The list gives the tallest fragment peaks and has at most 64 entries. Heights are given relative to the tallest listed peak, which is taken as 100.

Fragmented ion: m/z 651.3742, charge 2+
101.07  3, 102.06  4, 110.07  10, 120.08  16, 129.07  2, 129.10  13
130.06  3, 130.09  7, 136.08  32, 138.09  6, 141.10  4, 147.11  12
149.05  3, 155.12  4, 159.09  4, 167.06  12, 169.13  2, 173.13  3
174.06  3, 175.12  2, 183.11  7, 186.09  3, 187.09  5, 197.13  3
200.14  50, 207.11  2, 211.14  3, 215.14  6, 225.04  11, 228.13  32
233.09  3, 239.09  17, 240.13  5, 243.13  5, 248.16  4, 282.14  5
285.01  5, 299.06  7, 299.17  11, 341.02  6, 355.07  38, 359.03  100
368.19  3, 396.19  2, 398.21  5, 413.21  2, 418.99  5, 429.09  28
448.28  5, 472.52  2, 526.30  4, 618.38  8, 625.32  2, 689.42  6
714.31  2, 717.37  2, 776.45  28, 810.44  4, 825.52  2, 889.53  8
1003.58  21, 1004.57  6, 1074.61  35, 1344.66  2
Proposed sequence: NLANLSAGISITK [99%]
Calculated mass: 1300.7351 Da
Precursor error: -0.9 ppm
Matched intensity: 38%
Bond coverage: 9 of 12
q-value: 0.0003
Protein match: Uncharacterized protein (Fjoh_0865, A5FLM0)
Location: 336-348
Precursor neutral mass: 1300.734 Da
Order not fixed by the main ion series: N1-L2, G8-I9, S10-I11
Labelled peaks:
101.07  3 (none), 102.06  4 (none), 110.07  10 (none), 120.08  16 (none), 129.07  2 (none), 129.10  13 (y1-H2O)
130.06  3 (none), 130.09  7 (y1-NH3), 136.08  32 (none), 138.09  6 (none), 141.10  4 (none), 147.11  12 (y1)
149.05  3 (none), 155.12  4 (none), 159.09  4 (none), 167.06  12 (none), 169.13  2 (none), 173.13  3 (none)
174.06  3 (none), 175.12  2 (none), 183.11  7 (none), 186.09  3 (none), 187.09  5 (none), 197.13  3 (none)
200.14  50 (a2), 207.11  2 (none), 211.14  3 (none), 215.14  6 (none), 225.04  11 (none), 228.13  32 (b2)
233.09  3 (none), 239.09  17 (none), 240.13  5 (none), 243.13  5 (none), 248.16  4 (y2), 282.14  5 (b3-NH3)
285.01  5 (none), 299.06  7 (none), 299.17  11 (b3), 341.02  6 (none), 355.07  38 (none), 359.03  100 (none)
368.19  3 (none), 396.19  2 (b4-NH3), 398.21  5 (none), 413.21  2 (b4), 418.99  5 (none), 429.09  28 (none)
448.28  5 (y4), 472.52  2 (none), 526.30  4 (b5), 618.38  8 (y6), 625.32  2 (none), 689.42  6 (y7)
714.31  2 (none), 717.37  2 (none), 776.45  28 (y8), 810.44  4 (none), 825.52  2 (none), 889.53  8 (y9)
1003.58  21 (y10), 1004.57  6 (none), 1074.61  35 (y11), 1344.66  2 (none)

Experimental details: The sample material stems from Flavobacterium johnsoniae. The sample: strain: CJ1827 (streptomycin-resistant derivative of ATCC 17061); material: cell lysate; medium: Casitone Yeast Extract (CYE); extract: anti-GFP co-immunoprecipitation after DSSO cross-linking. Proteolysis: trypsin. Instrument of acquisition: Q Exactive Plus. Charge deconvolution was applied to those fragments whose charge was readable.